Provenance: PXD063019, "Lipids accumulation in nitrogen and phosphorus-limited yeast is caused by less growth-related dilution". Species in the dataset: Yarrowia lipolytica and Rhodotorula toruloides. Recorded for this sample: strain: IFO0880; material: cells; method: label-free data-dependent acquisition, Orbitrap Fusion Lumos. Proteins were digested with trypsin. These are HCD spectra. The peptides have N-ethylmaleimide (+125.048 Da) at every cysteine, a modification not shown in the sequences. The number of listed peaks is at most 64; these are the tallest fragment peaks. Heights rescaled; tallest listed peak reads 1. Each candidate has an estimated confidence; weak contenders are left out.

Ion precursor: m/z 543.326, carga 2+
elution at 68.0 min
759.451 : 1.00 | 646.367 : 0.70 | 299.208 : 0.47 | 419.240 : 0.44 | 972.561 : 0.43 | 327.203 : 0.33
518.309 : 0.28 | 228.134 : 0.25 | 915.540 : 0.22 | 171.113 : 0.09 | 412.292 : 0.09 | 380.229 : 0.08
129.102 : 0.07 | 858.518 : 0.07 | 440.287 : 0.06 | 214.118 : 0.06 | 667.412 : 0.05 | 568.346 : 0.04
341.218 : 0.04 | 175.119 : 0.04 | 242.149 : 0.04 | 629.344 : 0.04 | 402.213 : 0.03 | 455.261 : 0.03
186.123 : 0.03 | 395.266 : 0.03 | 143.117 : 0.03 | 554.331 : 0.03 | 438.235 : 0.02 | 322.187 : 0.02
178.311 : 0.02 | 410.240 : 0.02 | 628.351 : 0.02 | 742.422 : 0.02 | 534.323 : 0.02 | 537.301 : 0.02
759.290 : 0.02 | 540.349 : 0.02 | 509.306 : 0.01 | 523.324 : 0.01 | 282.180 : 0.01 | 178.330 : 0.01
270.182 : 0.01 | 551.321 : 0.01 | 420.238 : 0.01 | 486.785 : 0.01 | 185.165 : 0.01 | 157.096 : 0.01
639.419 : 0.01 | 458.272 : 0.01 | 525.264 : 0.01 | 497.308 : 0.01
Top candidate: LGGVIQVPFR, 99%
Modifications: none
Monoisotopic mass: 1084.6393 Da
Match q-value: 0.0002
Precursor neutral mass: 1084.637 Da
Order taken from the database: none
Ion assignments:
759.451 : 1.00 (y6) | 646.367 : 0.70 (y5) | 299.208 : 0.47 (a4) | 419.240 : 0.44 (y3) | 972.561 : 0.43 (y9) | 327.203 : 0.33 (b4)
518.309 : 0.28 (y4) | 228.134 : 0.25 (b3) | 915.540 : 0.22 (y8) | 171.113 : 0.09 (b2) | 412.292 : 0.09 (a5) | 380.229 : 0.08 (y6(2+))
129.102 : 0.07 (int(GV-CO)) | 858.518 : 0.07 (y7) | 440.287 : 0.06 (b5) | 214.118 : 0.06 (int(GGV)) | 667.412 : 0.05 (b7) | 568.346 : 0.04 (b6)
341.218 : 0.04 (int(VIQ)) | 175.119 : 0.04 (y1) | 242.149 : 0.04 (int(IQ)) | 629.344 : 0.04 (y5-NH3) | 402.213 : 0.03 (y3-NH3) | 455.261 : 0.03 (none)
186.123 : 0.03 (none) | 395.266 : 0.03 (none) | 143.117 : 0.03 (a2) | 554.331 : 0.03 (none) | 438.235 : 0.02 (none) | 322.187 : 0.02 (y2)
178.311 : 0.02 (none) | 410.240 : 0.02 (none) | 628.351 : 0.02 (none) | 742.422 : 0.02 (y6-NH3) | 534.323 : 0.02 (prec-H2O(2+)) | 537.301 : 0.02 (none)
759.290 : 0.02 (none) | 540.349 : 0.02 (a6) | 509.306 : 0.01 (none) | 523.324 : 0.01 (none) | 282.180 : 0.01 (none) | 178.330 : 0.01 (none)
270.182 : 0.01 (int(GVI)) | 551.321 : 0.01 (b6-NH3) | 420.238 : 0.01 (none) | 486.785 : 0.01 (y9(2+)) | 185.165 : 0.01 (none) | 157.096 : 0.01 (int(GV))
639.419 : 0.01 (a7) | 458.272 : 0.01 (y8(2+)) | 525.264 : 0.01 (none) | 497.308 : 0.01 (none)